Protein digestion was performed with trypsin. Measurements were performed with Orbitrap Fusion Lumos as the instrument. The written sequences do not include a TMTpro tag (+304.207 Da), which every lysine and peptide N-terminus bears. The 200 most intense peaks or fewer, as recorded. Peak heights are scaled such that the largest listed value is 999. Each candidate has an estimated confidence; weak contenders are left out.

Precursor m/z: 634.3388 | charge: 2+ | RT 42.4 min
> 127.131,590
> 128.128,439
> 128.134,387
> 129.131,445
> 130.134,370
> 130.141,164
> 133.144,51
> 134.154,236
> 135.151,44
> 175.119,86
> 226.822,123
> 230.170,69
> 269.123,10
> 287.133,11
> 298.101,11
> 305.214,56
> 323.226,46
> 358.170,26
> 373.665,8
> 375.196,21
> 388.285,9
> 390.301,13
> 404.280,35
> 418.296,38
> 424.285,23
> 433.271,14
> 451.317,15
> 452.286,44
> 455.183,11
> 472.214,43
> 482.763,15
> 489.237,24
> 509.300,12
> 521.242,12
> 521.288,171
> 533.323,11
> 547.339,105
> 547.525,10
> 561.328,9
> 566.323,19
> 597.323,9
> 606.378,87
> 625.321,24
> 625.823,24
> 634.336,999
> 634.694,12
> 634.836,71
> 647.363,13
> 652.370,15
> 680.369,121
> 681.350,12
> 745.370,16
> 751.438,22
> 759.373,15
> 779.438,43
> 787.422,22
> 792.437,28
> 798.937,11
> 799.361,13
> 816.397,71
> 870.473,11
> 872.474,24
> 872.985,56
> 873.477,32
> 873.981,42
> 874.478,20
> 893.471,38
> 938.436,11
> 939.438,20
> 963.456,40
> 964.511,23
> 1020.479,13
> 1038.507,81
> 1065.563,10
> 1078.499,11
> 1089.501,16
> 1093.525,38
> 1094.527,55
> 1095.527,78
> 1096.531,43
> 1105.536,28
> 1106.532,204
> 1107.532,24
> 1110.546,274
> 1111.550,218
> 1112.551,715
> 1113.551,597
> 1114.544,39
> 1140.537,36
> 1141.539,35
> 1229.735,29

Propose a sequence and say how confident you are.
FGGNVNAER
Confidence: near certain

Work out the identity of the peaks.
175.119,y1
375.196,y3
489.237,y4
759.373,y7
816.397,y8
452.286,b1
509.300,b2
566.323,b3
680.369,b4
779.438,b5
893.471,b6
964.511,b7
287.133,y2-NH3
358.170,y3-NH3
472.214,y4-NH3
799.361,y8-NH3
424.285,a1
652.370,a4
751.438,a5
625.321,p-H2O++
625.823,p-NH3++
634.336,p++
305.214,cleaved tag
127.131,tag reporter
128.128,tag reporter
128.134,tag reporter
129.131,tag reporter
130.134,tag reporter
130.141,tag reporter
133.144,tag reporter
134.154,tag reporter
135.151,tag reporter
634.836,p++ iso1